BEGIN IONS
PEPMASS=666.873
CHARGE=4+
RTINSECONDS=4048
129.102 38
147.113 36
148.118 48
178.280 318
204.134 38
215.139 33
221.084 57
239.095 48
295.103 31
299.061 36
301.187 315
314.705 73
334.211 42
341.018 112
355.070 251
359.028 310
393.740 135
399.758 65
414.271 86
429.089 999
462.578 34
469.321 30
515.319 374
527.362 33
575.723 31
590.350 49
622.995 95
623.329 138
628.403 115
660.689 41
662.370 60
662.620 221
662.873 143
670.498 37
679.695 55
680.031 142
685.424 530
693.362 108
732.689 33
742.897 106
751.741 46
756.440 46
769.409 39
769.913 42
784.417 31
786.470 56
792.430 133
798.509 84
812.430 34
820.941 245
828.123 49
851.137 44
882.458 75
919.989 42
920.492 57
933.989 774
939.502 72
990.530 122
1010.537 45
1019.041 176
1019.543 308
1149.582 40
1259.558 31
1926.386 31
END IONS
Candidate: LADLHSVDQGIVHVVGPELGLTLPGK
Probability correct: 99%
Modifications: none | Formula: C120H198N32O36 | Share of listed intensity explained: 59% | Bonds covered: 14 of 25 | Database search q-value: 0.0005 | Protein match: 3-isopropylmalate dehydratase large subunit (leuC, P80858) | Position in protein: 97-122 | Taxon: Bacillus subtilis | Measured neutral mass: 2663.463 Da | Order taken from the database: A2-I11, V12-H13, P17-E18
Fragment ions: {"129.102": "y1-H2O", "147.113": "y1", "204.134": "y2", "215.139": "int. LT", "301.187": "y3", "314.705": "y6++", "334.211": "y7-H2O++", "399.758": "y8++", "414.271": "y4", "462.578": "b13+++", "515.319": "y5", "622.995": "b18+++", "623.329": "b18+++ isotope", "628.403": "y6", "660.689": "b19+++", "662.370": "precursor-H2O++++", "662.620": "precursor-NH3++++", "662.873": "precursor-NH3++++ isotope", "679.695": "b20+++", "685.424": "y7", "693.362": "b13++", "742.897": "b14++", "792.430": "b15++", "798.509": "y8", "812.430": "b16-NH3++", "820.941": "b16++", "851.137": "y25+++", "933.989": "b18++", "990.530": "b19++", "1010.537": "b20-NH3++", "1019.041": "b20++", "1019.543": "b20++ isotope", "1149.582": "b11"}

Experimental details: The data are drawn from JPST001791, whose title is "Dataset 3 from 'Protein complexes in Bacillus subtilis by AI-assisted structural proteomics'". The sample originates from Bacillus subtilis subsp. subtilis str. 168. The sample: strain: 168; material: cells, soluble proteome; treatment: in-cell crosslinking with DSSO; extract: crosslinked peptides enriched by cation exchange and size exclusion chromatography. The digestion used trypsin. Note that the instrument was Orbitrap Fusion Lumos.